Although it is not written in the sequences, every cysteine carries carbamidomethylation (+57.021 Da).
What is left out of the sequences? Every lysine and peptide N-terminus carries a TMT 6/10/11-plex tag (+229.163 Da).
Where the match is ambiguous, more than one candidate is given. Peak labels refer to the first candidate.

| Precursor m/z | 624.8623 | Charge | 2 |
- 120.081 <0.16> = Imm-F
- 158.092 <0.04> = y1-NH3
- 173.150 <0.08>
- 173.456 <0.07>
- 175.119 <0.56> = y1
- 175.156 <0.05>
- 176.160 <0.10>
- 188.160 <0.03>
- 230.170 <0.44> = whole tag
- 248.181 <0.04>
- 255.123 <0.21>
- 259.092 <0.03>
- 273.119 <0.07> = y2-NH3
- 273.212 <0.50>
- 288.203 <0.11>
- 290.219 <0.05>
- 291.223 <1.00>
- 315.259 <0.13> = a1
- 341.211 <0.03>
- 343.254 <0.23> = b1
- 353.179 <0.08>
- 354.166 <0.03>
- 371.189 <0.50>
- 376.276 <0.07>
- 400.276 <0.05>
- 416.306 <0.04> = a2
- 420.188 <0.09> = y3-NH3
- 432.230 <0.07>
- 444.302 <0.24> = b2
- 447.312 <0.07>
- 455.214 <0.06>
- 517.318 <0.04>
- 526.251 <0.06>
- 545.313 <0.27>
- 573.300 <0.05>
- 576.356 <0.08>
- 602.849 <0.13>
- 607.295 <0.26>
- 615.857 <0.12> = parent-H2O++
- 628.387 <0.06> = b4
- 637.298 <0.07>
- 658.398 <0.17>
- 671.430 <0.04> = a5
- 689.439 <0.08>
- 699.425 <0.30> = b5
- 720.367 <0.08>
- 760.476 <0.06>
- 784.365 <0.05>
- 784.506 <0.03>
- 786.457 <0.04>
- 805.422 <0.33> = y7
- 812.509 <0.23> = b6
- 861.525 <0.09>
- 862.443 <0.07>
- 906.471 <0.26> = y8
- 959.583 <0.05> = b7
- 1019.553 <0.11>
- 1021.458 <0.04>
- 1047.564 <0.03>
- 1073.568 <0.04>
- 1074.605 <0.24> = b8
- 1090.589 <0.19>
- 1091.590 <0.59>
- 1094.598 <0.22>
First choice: LTPSAIFDR
Est. probability: 99%
Elemental formula: C54[13C]4H94N13[15N]O16
Monoisotopic mass: 1247.7077 Da
Intensity explained: 37%
Cleavages seen: 7 of 8
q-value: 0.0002
From protein: Dual 3',5'-cyclic-AMP and -GMP phosphodiesterase 11A (PDE11A, Q9HCR9)

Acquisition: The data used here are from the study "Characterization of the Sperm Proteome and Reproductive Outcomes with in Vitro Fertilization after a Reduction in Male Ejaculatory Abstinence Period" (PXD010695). Species: Homo sapiens. Protein digestion was performed with trypsin. The instrument was Orbitrap Fusion, and the fragmentation method was HCD.